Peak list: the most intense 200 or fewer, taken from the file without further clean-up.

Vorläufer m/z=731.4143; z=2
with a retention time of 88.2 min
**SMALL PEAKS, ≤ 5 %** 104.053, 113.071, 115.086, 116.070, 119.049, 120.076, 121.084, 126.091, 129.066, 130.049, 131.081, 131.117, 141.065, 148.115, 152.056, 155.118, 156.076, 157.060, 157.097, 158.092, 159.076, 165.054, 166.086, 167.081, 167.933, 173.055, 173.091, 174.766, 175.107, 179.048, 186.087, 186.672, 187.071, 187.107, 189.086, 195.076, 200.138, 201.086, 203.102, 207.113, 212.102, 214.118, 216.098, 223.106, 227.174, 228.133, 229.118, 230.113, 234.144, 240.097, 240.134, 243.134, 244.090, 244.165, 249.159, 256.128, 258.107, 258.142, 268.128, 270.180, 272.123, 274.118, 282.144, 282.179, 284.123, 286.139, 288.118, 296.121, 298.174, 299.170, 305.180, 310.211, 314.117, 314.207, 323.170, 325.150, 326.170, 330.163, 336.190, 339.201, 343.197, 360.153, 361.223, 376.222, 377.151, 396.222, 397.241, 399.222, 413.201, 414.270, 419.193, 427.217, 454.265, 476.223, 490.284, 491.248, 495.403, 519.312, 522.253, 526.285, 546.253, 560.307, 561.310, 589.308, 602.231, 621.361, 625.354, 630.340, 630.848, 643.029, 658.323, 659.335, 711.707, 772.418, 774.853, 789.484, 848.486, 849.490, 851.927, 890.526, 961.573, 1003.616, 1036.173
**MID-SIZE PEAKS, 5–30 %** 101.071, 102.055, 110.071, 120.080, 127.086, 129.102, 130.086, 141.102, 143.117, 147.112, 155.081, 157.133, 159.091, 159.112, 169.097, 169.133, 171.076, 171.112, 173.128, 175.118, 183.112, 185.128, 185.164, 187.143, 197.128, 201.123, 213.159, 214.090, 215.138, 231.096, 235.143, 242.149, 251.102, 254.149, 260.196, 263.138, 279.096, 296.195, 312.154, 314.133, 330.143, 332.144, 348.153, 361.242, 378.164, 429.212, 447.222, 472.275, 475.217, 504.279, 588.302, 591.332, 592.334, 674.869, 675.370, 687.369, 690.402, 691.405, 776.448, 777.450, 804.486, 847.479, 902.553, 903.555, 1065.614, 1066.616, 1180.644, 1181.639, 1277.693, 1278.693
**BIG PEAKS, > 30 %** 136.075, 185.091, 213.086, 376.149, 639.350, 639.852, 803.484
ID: IAPDYVLVTETLK
Assignment confidence: high
Elemental formula: C68H112N14O21; Calculated mass: 1460.8126 Da; Bond coverage: 12 of 12; Protein: Aldehyde dehydrogenase (Bm1_51685, A0A1U7F3Y0); Location: 252-264; Protein's organism: Brugia malayi; Specificity: one end was not made by the enzyme; Stretches of unproven order: none
Peaks accounted for:
m/z 102.055: immonium E
m/z 129.102: y1-H2O
m/z 130.086: y1-NH3
m/z 136.075: immonium Y
m/z 147.112: y1
m/z 148.115: y1 13C
m/z 157.133: a2
m/z 185.128: b2
m/z 260.196: y2
m/z 282.179: b3
m/z 284.123: internal APD
m/z 296.195: internal LVT-H2O
m/z 312.154: internal VTE-H2O
m/z 314.133: internal TET-H2O
m/z 314.207: internal LVT
m/z 330.163: internal VTE
m/z 332.144: internal TET
m/z 361.242: y3
m/z 376.149: internal PDY
m/z 376.222: internal YVL
m/z 377.151: internal PDY 13C
m/z 378.164: internal DYV
m/z 472.275: y4-H2O
m/z 475.217: internal PDYV
m/z 476.223: internal PDYV 13C
m/z 490.284: y4
m/z 491.248: internal DYVL
m/z 588.302: internal PDYVL
m/z 589.308: internal PDYVL 13C
m/z 591.332: y5
m/z 592.334: y5 13C
m/z 630.340: y11-H2O(2+)
m/z 639.350: y11(2+)
m/z 639.852: y11(2+) 13C
m/z 659.335: b6
m/z 674.869: y12(2+)
m/z 675.370: y12(2+) 13C
m/z 687.369: internal PDYVLV
m/z 690.402: y6
m/z 691.405: y6 13C
m/z 772.418: b7
m/z 803.484: y7
m/z 804.486: y7 13C
m/z 902.553: y8
m/z 903.555: y8 13C
m/z 1065.614: y9
m/z 1066.616: y9 13C
m/z 1180.644: y10
m/z 1181.639: y10 13C
m/z 1277.693: y11
m/z 1278.693: y11 13C

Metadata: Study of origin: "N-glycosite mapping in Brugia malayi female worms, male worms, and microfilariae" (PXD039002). The sample is from Brugia malayi. Sample conditions: material: microfilariae; time: microfilariae; treatment: PNGase F deglycosylation in 18O water; extract: total tryptic peptides (no enrichment). The proteins had been digested by trypsin. Spectra were recorded on Q Exactive using HCD fragmentation.